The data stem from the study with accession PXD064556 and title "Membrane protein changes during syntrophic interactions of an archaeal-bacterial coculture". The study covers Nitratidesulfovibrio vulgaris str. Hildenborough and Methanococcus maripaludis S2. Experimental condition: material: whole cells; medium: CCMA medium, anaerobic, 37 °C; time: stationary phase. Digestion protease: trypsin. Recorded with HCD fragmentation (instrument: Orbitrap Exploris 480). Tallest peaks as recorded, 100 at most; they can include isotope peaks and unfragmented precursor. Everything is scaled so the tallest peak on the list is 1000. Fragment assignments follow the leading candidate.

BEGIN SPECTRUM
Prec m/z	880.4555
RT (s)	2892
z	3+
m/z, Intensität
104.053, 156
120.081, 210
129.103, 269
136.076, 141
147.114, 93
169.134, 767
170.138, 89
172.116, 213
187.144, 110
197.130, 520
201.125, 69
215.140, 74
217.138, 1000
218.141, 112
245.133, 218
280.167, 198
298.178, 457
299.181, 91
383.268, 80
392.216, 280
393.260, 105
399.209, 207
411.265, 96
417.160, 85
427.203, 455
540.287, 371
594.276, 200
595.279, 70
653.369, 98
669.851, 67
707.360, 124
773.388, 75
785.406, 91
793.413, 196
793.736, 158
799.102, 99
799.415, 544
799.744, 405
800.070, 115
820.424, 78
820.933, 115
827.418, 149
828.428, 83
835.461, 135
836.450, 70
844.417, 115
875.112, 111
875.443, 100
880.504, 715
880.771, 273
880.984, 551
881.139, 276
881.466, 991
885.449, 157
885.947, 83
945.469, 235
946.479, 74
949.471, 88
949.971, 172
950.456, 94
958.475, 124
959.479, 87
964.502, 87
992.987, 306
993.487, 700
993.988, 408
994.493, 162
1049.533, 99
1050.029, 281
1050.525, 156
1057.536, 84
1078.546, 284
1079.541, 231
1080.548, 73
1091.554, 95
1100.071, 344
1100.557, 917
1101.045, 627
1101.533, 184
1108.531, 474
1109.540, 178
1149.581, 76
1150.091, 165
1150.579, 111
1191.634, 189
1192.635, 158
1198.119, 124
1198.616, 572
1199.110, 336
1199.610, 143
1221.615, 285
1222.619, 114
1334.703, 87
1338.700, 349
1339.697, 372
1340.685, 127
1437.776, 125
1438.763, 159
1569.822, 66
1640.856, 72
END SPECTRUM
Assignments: 147.11 y1, 392.22 y4, 594.28 y6, 707.36 y7, 835.46 y8, 964.50 y9, 1078.55 y10, 1191.63 y11, 1338.70 y12, 669.85 y12²⁺, 1437.78 y13, 820.42 y15²⁺, 949.47 y17²⁺, 992.99 y18²⁺, 1049.53 y19²⁺, 1100.07 y20²⁺, 1149.58 y21²⁺, 1198.12 y22²⁺, 245.13 b2, 129.10 y1-H2O, 1091.55 y20-NH3²⁺, 958.48 b17-NH3²⁺, 217.14 a2, 280.17 PVT-H2O internal, 298.18 PVT internal, 411.27 IPVT internal, 104.05 immonium M, 120.08 immonium F, 218.14 a2 M+1, 299.18 PVT internal M+1, 595.28 y6 M+1, 820.93 y15²⁺ M+1, 949.97 y17²⁺ M+1, 993.49 y18²⁺ M+1, 993.99 y18²⁺ M+2, 994.49 y18²⁺ M+3, 1079.54 y10 M+1, 1080.55 y10 M+2, 1150.09 y21²⁺ M+1, 1192.64 y11 M+1, 1339.70 y12 M+1
Peptide matches:
  MIPVTISEEAMVFINEKISDTGSK, probability 99%
Calculated monoisotopic mass: 2638.3234 Da; Error: +8.1 ppm; Intensity explained: 38%; Backbone bonds with an ion: 17 of 23; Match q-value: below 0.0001; From protein: Uncharacterized protein (HNP85_001693, A0A7J9S3K2); Taxon: Methanococcus maripaludis; Precursor neutral mass: 2638.345 Da